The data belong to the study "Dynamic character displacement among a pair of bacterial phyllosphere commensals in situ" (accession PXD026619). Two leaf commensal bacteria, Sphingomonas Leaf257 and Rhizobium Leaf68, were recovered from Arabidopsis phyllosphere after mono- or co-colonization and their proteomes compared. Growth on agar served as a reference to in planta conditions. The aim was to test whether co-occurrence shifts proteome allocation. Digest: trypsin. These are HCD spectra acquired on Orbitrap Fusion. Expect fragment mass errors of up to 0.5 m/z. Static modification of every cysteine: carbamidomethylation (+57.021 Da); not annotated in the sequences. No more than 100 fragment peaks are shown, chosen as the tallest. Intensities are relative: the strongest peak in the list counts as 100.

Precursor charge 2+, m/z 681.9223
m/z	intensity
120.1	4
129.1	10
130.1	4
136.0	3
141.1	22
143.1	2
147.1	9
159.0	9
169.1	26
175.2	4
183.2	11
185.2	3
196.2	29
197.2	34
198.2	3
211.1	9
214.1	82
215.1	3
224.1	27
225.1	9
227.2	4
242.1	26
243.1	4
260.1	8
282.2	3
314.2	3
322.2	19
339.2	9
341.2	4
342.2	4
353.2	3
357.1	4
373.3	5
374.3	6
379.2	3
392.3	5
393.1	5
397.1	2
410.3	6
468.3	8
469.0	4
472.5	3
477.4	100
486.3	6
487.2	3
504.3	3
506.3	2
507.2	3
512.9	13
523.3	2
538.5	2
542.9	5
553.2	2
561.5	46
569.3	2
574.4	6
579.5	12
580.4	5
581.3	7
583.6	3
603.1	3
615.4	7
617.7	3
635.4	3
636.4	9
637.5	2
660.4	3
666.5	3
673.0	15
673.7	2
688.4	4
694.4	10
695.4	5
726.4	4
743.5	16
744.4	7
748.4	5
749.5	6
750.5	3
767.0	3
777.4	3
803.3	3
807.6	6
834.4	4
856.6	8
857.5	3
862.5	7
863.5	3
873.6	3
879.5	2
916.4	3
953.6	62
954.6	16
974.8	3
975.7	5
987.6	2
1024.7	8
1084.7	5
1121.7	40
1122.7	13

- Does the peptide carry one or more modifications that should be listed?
  No modification to report.

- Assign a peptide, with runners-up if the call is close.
  QLPAPLQEILLK, 0.99

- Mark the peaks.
  129.1 = y1-H2O, 147.1 = y1, 214.1 = a2, 224.1 = b2-H2O, 242.1 = b2, 260.1 = y2, 322.2 = b3-NH3, 339.2 = b3, 373.3 = y3, 392.3 = b4-H2O, 410.3 = b4, 477.4 = y8^2, 486.3 = y4, 512.9 = y9^2, 561.5 = y10^2, 615.4 = y5, 673.0 = prec-H2O^2, 726.4 = y6-NH3, 743.5 = y6, 744.4 = y6+i, 748.4 = b7, 856.6 = y7, 857.5 = y7+i, 953.6 = y8, 954.6 = y8+i, 1024.7 = y9, 1121.7 = y10, 1122.7 = y10+i

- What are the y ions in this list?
  y1, y2, y3, y4, y5, y6, y7, y8, y9 and y10.

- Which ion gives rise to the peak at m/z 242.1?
  m/z 242.1 is due to b2, that is, the first 2 residues (QL), charge 1+.